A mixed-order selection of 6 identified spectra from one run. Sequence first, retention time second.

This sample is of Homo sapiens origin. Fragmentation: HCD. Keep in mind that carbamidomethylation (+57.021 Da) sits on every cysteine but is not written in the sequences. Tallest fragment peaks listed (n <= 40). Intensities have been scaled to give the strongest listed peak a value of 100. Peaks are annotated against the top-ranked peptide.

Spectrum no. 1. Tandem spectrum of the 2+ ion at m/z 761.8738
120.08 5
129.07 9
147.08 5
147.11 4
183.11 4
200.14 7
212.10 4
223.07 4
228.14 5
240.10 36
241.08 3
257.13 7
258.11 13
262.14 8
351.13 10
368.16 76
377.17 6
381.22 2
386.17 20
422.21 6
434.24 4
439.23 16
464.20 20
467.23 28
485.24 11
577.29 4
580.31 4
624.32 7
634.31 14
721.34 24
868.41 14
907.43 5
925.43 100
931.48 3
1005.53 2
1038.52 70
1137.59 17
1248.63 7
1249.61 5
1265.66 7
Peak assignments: 147.11 y1 +K, 262.14 y2 +D, 377.17 y3 +D, 464.20 y4 +S, 577.29 y5 +L, 634.31 y6 +G, 721.34 y7 +S, 868.41 y8 +F, 925.43 y9 +G, 1038.52 y10 +I, 1137.59 y11 +V, 1265.66 y12 +Q, 258.11 b2 +EQ, 386.17 b3 +Q, 485.24 b4 +V, 907.43 y9-H2O, 1248.63 y12-NH3, 624.32 y12-H2O^2, 240.10 b2-H2O, 241.08 b2-NH3, 368.16 b3-H2O, 467.23 b4-H2O, 580.31 b5-H2O, 200.14 int QV-CO, 228.14 int QV, 257.13 int QQ, 120.08 imm. F
Peptide candidates:
- EQQVIGFSGLSDDK [confident]
tR = 47.2 min

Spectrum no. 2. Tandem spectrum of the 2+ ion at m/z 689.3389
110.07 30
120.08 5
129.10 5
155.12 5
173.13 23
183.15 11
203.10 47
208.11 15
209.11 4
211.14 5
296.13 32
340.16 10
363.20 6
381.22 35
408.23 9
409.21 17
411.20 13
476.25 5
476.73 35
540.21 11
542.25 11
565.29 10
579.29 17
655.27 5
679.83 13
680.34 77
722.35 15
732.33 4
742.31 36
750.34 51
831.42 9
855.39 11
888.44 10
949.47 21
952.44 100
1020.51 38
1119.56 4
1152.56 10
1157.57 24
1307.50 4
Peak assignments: 203.10 y2 +PS, 340.16 y3 +H, 411.20 y4 +A, 655.27 y6 +ED, 742.31 y7 +S, 855.39 y8 +L, 952.44 y9 +P, 476.73 y9^2, 1152.56 y11 +SL, 208.11 b2-H2O, 296.13 b3-NH3, 408.23 b4-H2O, 409.21 b4-NH3, 949.47 b9-H2O, 1020.51 b10-H2O, 1157.57 b11-H2O, 579.29 b11-H2O^2, 680.34 p-H2O^2, 183.15 int LP-CO, 209.11 int AH, 211.14 int LP, 110.07 imm. H
Peptide candidates:
- QPSLPLSEDAHPS [confident]
tR = 38.3 min

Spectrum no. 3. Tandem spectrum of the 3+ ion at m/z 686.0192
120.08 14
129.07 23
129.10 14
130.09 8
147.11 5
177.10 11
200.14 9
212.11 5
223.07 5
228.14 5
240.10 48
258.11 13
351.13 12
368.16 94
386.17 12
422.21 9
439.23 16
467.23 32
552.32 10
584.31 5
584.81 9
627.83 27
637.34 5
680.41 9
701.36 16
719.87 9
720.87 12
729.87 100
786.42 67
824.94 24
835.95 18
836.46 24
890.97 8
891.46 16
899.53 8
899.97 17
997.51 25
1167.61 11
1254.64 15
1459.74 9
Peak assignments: 147.11 y1 +K, 552.32 y4 +NYK, 680.41 y5 +K, 997.51 y8 +SDD, 1167.61 y10 +GL, 584.31 y10^2, 1254.64 y11 +S, 627.83 y11^2, 701.36 y12^2 +F, 729.87 y13^2 +G, 786.42 y14^2 +I, 835.95 y15^2 +V, 899.97 y16^2 +Q, 258.11 b2 +EQ, 386.17 b3 +Q, 129.10 y1-H2O, 130.09 y1-NH3, 720.87 y13-H2O^2, 890.97 y16-H2O^2, 891.46 y16-NH3^2, 240.10 b2-H2O, 368.16 b3-H2O, 467.23 b4-H2O, 637.34 b6-H2O, 200.14 int QV-CO, 228.14 int QV, 120.08 imm. F, 836.46 y15^2+i
Peptide candidates:
- EQQVIGFSGLSDDKNYKK [confident]
tR = 43.2 min

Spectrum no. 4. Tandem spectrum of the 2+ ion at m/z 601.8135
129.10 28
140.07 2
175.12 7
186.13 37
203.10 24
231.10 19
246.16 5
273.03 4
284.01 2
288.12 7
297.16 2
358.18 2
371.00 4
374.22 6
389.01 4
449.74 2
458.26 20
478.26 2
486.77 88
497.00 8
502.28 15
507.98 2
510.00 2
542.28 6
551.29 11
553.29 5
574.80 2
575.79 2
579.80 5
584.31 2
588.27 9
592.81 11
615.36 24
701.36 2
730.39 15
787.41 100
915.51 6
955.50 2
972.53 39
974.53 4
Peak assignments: 175.12 y1 +R, 246.16 y2 +A, 374.22 y3 +Q, 502.28 y4 +Q, 615.36 y5 +I, 730.39 y6 +D, 787.41 y7 +G, 915.51 y8 +K, 458.26 y8^2, 972.53 y9 +G, 486.77 y9^2, 551.29 y10^2 +E, 231.10 b2 +TE, 288.12 b3 +G, 588.27 b6 +KGD, 701.36 b7 +I, 449.74 y8-NH3^2, 955.50 y9-NH3, 478.26 y9-NH3^2, 542.28 y10-H2O^2, 203.10 a2, 592.81 p-H2O^2, 186.13 int GK, 358.18 int GKGD
Peptide candidates:
- TEGKGDIQQAR [confident]
tR = 24.1 min

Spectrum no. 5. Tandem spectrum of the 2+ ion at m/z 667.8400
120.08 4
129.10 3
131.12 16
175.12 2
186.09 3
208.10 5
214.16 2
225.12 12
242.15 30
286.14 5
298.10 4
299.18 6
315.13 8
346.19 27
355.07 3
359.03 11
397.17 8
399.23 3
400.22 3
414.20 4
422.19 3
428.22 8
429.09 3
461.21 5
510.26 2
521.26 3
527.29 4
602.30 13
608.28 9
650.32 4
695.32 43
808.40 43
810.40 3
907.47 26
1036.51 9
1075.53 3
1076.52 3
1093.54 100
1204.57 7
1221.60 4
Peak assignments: 175.12 y1 +R, 346.19 y3 +GN, 461.21 y4 +D, 608.28 y5 +F, 695.32 y6 +S, 808.40 y7 +L, 907.47 y8 +V, 1036.51 y9 +E, 1093.54 y10 +G, 1221.60 y11 +Q, 242.15 b2 +IQ, 299.18 b3 +G, 428.22 b4 +E, 527.29 b5 +V, 1075.53 y10-H2O, 1076.52 y10-NH3, 1204.57 y11-NH3, 602.30 y11-H2O^2, 225.12 b2-NH3, 510.26 b5-NH3, 214.16 a2, 400.22 a4, 186.09 int QG, 286.14 int GEV, 315.13 int QGE, 399.23 int GEVL, 414.20 int QGEV, 120.08 imm. F
Peptide candidates:
- IQGEVLSFDGNR [confident]
tR = 41.8 min

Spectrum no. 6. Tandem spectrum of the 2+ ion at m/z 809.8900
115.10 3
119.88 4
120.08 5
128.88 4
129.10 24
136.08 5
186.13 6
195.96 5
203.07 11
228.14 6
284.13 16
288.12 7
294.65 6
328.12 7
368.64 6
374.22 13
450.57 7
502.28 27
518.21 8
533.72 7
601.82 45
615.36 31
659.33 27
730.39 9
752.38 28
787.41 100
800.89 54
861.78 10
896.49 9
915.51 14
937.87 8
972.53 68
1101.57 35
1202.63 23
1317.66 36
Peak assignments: 374.22 y3 +QAR, 502.28 y4 +Q, 615.36 y5 +I, 730.39 y6 +D, 787.41 y7 +G, 915.51 y8 +K, 972.53 y9 +G, 1101.57 y10 +E, 1202.63 y11 +T, 601.82 y11^2, 1317.66 y12 +D, 659.33 y12^2, 752.38 y14^2 +SV, 203.07 b2 +DS, 518.21 b5 +VDT, 284.13 b3-H2O, 800.89 p-H2O^2, 186.13 int GK, 288.12 int TEG
Peptide candidates:
- DSVDTEGKGDIQQAR [confident]
tR = 41.3 min